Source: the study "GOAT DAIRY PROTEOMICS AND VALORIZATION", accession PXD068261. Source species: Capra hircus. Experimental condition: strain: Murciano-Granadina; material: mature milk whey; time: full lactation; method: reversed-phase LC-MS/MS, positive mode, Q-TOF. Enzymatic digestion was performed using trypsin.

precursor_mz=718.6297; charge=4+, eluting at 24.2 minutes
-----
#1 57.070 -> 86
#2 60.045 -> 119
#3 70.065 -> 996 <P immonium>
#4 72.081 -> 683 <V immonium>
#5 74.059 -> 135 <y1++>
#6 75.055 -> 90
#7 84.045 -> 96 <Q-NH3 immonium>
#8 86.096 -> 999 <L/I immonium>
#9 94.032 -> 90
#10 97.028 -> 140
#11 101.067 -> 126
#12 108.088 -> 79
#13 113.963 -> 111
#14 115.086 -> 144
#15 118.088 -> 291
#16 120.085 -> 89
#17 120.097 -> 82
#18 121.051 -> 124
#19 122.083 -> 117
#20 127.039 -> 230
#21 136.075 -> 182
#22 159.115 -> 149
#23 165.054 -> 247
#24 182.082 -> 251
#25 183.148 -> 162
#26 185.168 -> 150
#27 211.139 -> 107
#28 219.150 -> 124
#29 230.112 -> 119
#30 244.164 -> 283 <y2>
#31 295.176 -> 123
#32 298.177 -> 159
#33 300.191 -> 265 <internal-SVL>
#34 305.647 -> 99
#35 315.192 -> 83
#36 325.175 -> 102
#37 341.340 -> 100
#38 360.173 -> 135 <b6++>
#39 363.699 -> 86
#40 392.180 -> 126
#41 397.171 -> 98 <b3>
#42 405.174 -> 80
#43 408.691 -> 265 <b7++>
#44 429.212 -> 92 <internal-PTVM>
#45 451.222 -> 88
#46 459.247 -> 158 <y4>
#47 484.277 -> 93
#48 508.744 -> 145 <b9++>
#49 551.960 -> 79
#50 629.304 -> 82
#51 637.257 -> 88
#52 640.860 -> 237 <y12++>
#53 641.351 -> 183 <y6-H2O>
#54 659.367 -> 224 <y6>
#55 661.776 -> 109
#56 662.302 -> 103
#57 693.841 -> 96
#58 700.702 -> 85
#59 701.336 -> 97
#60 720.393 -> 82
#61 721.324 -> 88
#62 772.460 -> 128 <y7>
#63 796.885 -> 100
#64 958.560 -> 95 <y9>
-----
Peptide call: MHQPPQPLSPTVMFPPQSVLSLSQPK (0.80)